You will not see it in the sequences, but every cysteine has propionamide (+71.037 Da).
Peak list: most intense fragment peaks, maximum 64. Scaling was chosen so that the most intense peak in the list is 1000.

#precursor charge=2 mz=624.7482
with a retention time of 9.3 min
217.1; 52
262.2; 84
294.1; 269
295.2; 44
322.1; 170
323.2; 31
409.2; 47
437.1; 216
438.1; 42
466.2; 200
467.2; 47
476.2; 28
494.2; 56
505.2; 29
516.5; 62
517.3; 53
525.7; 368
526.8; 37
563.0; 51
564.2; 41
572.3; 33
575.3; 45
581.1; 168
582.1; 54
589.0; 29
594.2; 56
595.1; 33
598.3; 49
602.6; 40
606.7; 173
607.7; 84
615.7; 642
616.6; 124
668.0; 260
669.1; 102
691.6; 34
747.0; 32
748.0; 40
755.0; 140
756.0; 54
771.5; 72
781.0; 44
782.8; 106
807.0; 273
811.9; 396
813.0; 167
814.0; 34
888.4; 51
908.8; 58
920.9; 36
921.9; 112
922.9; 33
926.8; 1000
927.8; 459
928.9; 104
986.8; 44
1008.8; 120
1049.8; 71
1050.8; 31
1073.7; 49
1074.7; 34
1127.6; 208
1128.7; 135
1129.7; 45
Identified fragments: 262.2: y2, 294.1: a2, 322.1: b2, 437.1: b3, 438.1: b3 isotope, 466.2: y4, 467.2: y4 isotope, 494.2: b4, 581.1: y5 or b5, 615.7: parent-H2O++, 668.0: b6 or y6, 755.0: y7 or a7, 811.9: y8, 813.0: y8 isotope
Interpretation: CFDGSSDGFSR
Estimated confidence: 99%
Mods: only the fixed ones; Elemental formula: C51H73N15O20S; Mass error: -4.7 ppm; From protein: Cartilage intermediate layer protein 2 (CILP2, Q8IUL8); Protein positions: 1080-1090; Taxon: Homo sapiens

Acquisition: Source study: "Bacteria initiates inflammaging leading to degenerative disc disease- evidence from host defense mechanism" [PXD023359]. The sample derives from Homo sapiens. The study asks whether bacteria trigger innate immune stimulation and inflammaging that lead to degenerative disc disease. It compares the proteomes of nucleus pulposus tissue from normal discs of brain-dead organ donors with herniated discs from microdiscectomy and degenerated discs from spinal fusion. The sample: clinical group: normal disc. Protease for the digest: trypsin. The fragmentation method was CID, and the measurements were made on LTQ Orbitrap Velos. Fragment tolerance: 0.5 m/z.